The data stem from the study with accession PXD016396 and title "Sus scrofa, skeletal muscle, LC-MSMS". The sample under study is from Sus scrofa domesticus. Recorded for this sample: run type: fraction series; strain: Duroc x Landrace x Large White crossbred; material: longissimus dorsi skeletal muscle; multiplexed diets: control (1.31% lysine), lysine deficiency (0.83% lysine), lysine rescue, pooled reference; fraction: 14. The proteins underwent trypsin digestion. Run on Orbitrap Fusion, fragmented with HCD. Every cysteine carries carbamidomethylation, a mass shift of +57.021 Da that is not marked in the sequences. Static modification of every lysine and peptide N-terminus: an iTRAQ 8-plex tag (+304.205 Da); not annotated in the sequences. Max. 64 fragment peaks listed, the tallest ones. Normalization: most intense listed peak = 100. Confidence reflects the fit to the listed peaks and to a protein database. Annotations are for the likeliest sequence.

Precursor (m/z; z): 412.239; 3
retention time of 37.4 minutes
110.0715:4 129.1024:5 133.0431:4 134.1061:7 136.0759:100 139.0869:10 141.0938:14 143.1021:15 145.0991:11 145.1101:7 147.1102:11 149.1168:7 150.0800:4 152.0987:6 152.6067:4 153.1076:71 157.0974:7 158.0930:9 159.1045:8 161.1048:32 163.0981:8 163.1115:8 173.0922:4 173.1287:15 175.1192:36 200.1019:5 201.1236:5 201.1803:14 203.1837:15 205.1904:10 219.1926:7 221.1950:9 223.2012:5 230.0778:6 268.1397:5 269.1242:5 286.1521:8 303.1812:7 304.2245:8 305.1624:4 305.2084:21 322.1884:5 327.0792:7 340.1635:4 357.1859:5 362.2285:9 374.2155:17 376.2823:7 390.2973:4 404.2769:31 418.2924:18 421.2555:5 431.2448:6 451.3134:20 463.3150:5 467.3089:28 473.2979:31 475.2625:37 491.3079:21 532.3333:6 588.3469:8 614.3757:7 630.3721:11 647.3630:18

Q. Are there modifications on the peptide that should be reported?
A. No, none.

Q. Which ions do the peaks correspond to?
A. 175.1192 (y1), 303.1812 (y2), 374.2155 (y3), 475.2625 (y4), 588.3469 (y5), 418.2924 (b1), 532.3333 (b2), 647.3630 (b3), 158.0930 (y1-NH3), 286.1521 (y2-NH3), 357.1859 (y3-NH3), 390.2973 (a1)

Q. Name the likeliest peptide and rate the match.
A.
1. INDLTAQR | 0.99

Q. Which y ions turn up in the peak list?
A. y1, y2, y3, y4 and y5.